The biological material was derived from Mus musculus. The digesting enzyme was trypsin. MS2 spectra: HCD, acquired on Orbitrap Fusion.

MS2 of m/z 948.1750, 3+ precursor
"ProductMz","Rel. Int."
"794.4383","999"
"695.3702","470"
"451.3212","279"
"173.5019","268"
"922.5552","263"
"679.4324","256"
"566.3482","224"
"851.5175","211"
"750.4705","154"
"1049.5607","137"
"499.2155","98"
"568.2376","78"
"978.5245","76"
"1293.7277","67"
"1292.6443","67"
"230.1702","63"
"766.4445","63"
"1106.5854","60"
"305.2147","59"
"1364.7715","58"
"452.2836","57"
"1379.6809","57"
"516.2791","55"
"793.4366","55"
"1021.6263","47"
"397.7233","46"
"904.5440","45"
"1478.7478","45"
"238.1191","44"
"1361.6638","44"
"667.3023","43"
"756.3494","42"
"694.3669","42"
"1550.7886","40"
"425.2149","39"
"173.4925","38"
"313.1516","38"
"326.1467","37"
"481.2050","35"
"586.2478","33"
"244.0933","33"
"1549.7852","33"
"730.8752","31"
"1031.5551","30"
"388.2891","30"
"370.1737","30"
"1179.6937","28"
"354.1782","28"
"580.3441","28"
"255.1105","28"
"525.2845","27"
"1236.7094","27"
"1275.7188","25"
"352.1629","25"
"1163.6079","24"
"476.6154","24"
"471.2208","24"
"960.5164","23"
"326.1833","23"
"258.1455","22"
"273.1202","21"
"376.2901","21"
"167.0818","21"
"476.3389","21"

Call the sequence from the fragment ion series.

The precursor is at m/z 948.1750, its charge is 3+, and its neutral mass is 2841.503 Da.

y series, C-terminal end first, starting from the mass of water plus a proton (19.018):
y1 451.3212: +432.3034 = K(+304.21)
y2 566.3482: +115.0270 = D
y3 679.4324: +113.0842 = L/I
y4 750.4705: +71.0381 = A
y5 851.5175: +101.0470 = T
y6 922.5552: +71.0377 = A
y7 1021.6263: +99.0711 = V
y9 1179.6937: +158.0674 = tentatively A + S, or G + T, order unknown
y10 1236.7094: +57.0157 = G
y11 1293.7277: +57.0183 = G
y12 1364.7715: +71.0438 = A
From: last y ion; to: whole peptide (MH+); difference: 1477.74 = a gap of unknown composition

b ladder, read from the N-terminal end, beginning with a proton (1.007):
b1 452.2836: +451.2763 = F with the terminal +304.21
b2 580.3441: +128.0605 = Q
b3 695.3702: +115.0261 = D
b4 794.4383: +99.0681 = V
b6 978.5245: +184.0862 = tentatively P + S, order unknown
b7 1049.5607: +71.0362 = A
b8 1106.5854: +57.0247 = G
b9 1163.6079: +57.0225 = G
b10 1292.6443: +129.0364 = E
b11 1379.6809: +87.0366 = S
b12 1478.7478: +99.0669 = V
b13 1549.7852: +71.0374 = A

What the steps support is [TMTpro]-FQDV<gap 184.0862>AGGESVAGG<gap 158.0674>VATALDK[TMTpro]; they leave the rest open. L is written for L/I.

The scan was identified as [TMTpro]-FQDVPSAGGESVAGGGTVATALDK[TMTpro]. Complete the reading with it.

184.0862 Da is PS, whose residues add up to 184.085.
158.0674 Da is GT, whose residues add up to 158.069.
Its calculated mass is 2841.501 Da, and the precursor gives 2841.503.

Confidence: almost certain, 99%
Annotation:
794.4383: b4
695.3702: b3
451.3212: y1
922.5552: y6
679.4324: y3
566.3482: y2
851.5175: y5
750.4705: y4
1049.5607: b7
499.2155: internal PSAGGE
978.5245: b6
1293.7277: y11
1292.6443: b10
766.4445: a4
1106.5854: b8
305.2147: intact tag
1364.7715: y12
452.2836: b1
1379.6809: b11
1021.6263: y7
904.5440: y6-H2O
1478.7478: b12
1361.6638: b11-H2O
1550.7886: b13 13C
313.1516: internal PSAG
244.0933: internal QD
1549.7852: b13
1031.5551: b7-H2O
370.1737: internal PSAGG
1179.6937: y9
580.3441: b2
1236.7094: y10
1275.7188: y11-H2O
1163.6079: b9
960.5164: b6-H2O
258.1455: internal SVA
273.1202: internal SAGG